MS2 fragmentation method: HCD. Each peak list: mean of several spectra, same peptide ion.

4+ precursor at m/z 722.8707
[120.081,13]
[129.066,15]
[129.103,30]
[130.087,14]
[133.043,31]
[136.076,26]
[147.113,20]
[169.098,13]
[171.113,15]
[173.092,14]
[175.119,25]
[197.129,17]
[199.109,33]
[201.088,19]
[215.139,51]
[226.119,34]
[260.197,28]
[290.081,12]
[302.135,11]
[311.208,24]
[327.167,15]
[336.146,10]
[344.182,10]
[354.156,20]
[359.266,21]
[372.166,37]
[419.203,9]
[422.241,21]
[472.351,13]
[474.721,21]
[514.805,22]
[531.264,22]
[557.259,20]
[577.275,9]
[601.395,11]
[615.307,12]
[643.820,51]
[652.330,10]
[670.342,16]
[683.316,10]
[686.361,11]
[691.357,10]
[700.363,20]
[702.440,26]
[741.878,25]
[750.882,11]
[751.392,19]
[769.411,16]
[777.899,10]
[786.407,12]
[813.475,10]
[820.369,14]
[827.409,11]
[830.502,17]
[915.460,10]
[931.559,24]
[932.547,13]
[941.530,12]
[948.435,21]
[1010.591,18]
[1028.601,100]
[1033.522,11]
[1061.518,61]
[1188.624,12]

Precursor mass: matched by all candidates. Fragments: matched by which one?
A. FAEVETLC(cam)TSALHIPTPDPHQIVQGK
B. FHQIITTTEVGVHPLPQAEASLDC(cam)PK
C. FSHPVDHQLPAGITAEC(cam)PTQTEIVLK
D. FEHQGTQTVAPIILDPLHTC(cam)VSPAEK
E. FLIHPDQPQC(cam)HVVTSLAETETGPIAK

C, sequence FSHPVDHQLPAGITAEC(cam)PTQTEIVLK. The matched b and y ions number 2 for A, 3 for B, 23 for C, 3 for D and 2 for E.

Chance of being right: 99%
Assignments:
147.11  y1
260.20  y2
359.27  y3
472.35  y4
601.40  y5
702.44  y6
830.50  y7
931.56  y8
1028.60  y9
514.81  y9++
1188.62  y10
372.17  b3
683.32  b6
820.37  b7
948.44  b8
474.72  b8++
1061.52  b9
531.26  b9++
615.31  b11++
643.82  b12++
700.36  b13++
750.88  b14++
786.41  b15++
129.10  y1-H2O
130.09  y1-NH3
813.48  y7-NH3
1010.59  y9-H2O
354.16  b3-H2O
691.36  b13-H2O++
741.88  b14-H2O++
777.90  b15-NH3++
1033.52  a9
129.07  int. AG
169.10  int. PA
171.11  int. GI
173.09  int. TA
197.13  int. PV
199.11  int. PT
201.09  int. AE
215.14  int. IT
226.12  int. PAG
290.08  int. EC(cam)
302.14  int. TAE
327.17  int. PTQ
344.18  int. TEI
557.26  int. PTQTE
577.28  int. PVDHQ
670.34  int. PTQTEI
120.08  imm(F)
133.04  imm(C(cam))
751.39  b14++ 13C
932.55  y8 13C